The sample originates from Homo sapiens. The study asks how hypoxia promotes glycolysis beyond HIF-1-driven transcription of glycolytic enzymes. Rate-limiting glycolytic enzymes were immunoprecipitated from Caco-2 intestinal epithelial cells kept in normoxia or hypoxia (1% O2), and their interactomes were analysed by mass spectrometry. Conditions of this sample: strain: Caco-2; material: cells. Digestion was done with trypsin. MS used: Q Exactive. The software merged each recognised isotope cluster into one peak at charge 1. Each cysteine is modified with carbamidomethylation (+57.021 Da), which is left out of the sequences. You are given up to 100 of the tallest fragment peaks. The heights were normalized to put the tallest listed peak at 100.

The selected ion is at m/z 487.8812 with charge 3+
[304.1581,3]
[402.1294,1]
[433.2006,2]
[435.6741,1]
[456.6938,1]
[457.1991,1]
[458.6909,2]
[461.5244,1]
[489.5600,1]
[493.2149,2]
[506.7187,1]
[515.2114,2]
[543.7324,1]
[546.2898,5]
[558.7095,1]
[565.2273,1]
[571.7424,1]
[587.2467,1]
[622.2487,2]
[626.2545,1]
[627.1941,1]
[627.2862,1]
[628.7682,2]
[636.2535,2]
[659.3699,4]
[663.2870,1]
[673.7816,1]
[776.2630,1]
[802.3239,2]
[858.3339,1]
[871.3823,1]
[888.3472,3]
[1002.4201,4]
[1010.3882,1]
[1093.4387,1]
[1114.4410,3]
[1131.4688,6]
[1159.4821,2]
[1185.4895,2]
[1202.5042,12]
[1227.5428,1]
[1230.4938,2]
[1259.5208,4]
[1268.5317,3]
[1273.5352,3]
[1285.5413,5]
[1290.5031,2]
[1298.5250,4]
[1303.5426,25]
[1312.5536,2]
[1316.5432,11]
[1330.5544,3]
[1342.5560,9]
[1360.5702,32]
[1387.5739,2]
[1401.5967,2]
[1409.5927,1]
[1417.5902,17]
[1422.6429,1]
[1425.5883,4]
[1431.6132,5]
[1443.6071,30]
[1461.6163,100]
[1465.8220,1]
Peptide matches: unknown
Precursor neutral mass: 1460.622 Da